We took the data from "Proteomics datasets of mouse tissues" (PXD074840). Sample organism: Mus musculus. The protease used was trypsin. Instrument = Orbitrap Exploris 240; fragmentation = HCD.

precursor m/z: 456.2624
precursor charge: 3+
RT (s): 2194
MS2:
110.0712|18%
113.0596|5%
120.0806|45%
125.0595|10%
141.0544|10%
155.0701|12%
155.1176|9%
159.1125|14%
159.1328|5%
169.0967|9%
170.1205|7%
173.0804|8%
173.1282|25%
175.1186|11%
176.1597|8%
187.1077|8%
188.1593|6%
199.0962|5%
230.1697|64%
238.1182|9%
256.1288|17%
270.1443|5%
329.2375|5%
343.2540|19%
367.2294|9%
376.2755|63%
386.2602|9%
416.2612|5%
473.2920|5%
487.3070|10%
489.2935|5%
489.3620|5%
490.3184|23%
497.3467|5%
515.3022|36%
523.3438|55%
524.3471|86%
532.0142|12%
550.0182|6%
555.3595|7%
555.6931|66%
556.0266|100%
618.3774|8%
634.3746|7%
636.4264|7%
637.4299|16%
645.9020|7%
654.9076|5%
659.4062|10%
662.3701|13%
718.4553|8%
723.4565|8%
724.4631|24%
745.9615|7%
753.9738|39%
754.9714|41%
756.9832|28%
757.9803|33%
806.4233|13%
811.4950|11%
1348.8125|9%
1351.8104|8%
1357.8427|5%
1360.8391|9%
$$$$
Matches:
- [TMT6plex]-VGEFSGANK[TMT6plex] | 0.99
Elemental formula: C55[13C]8H101N13[15N]2O18
Intensity explained: 26%
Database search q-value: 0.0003
Protein: Thioredoxin (Txn, P10639)
Species: Mus musculus
Residues whose order the peaks leave open: none
Interpreted peaks:
whole tag 230.17
y1 376.28
Imm-F 120.08
b3 515.30
y2 490.32
b4 662.37
b6 806.42
a3 487.31
b2 386.26
y4 618.38
a4 634.37
y2-NH3 473.29
b1 329.24